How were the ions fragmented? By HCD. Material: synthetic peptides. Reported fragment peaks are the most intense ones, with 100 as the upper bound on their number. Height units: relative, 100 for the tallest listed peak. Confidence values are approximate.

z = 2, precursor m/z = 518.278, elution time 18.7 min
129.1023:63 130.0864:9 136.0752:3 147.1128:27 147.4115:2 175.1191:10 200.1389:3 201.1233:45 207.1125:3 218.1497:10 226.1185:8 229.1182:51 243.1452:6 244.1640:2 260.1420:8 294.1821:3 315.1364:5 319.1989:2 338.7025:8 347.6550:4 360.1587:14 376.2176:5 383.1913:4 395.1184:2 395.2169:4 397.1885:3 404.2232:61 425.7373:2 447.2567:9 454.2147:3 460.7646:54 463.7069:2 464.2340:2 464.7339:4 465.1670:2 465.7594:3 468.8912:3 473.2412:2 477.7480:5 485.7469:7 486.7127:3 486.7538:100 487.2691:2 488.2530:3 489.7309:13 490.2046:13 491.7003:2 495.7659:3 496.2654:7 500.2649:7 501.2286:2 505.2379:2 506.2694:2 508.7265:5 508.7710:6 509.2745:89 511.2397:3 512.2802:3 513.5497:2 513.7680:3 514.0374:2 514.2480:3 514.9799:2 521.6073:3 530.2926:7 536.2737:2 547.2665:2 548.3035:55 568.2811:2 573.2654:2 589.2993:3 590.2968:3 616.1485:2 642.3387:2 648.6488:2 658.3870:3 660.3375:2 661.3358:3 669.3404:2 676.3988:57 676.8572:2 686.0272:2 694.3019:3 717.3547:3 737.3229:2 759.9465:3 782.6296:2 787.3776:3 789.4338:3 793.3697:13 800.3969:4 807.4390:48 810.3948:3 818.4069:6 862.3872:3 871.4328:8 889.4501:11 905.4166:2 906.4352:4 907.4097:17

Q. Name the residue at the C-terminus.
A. Residue: lysine (K).

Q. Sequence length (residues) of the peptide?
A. Length: 10 residues.

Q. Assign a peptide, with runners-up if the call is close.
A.
1) DLMKTAGTAK [99%]

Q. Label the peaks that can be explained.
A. y_1-H2O (129.10), y_1-NH3 (130.09), y_1 (147.11), y_2-H2O (200.14), a_2 (201.12), y_2 (218.15), b_2 (229.12), internal MK (260.14), y_3 (319.20), y_7++ (338.70), b_3 (360.16), y_4 (376.22), y_8-H2O++ (395.22), y_8++ (404.22), y_5 (447.26), y_9++ (460.76), b_4 (488.25), parent-H2O++ (509.27), y_6-H2O (530.29), y_6 (548.30), b_5 (589.30), y_7-H2O (658.39), b_6 (660.34), y_7 (676.40), b_7 (717.35), y_8-H2O (789.43), b_8-H2O (800.40), y_8 (807.44), b_8 (818.41), b_9-H2O (871.43), b_9 (889.45)

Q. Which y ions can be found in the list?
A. y1, y2, y3, y4, y5, y6, y7, y8 and y9.